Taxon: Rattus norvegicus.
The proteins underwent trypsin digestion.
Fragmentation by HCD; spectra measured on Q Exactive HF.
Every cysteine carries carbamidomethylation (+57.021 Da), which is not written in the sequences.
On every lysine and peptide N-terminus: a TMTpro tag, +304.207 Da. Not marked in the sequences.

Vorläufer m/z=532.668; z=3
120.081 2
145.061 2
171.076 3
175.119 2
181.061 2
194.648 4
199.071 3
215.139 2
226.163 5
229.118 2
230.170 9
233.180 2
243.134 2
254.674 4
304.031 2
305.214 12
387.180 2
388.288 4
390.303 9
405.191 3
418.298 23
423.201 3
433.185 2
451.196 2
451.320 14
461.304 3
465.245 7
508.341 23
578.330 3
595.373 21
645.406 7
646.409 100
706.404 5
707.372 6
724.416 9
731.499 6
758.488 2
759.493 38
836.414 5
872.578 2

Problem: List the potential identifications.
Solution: ILDLIESGK 99%

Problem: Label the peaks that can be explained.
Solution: 646.409 -> b_3 | 759.493 -> b_4 | 418.298 -> b_1 | 508.341 -> y_2 | 595.373 -> y_3 | 451.320 -> y_1 | 305.214 -> intact tag | 724.416 -> y_4 | 390.303 -> a_1 | 731.499 -> a_4 | 226.163 -> y_1++ | 706.404 -> y_4-H2O | 254.674 -> y_2++ | 229.118 -> internal LD | 243.134 -> internal IE | 145.061 -> internal SG | 215.139 -> internal IE-CO | 872.578 -> b_5

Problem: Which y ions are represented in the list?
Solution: y1, y2, y3 and y4.

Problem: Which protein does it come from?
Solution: Aldehyde dehydrogenase 1A1 (Aldh1a1, P51647), residues 354 to 362 (not unique: other genes encoding it, 2).

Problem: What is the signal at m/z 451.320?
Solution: The peak at m/z 451.320 is assigned to y_1, which represents the last residue (K), charge 1+.

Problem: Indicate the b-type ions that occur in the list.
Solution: b1, b3, b4 and b5.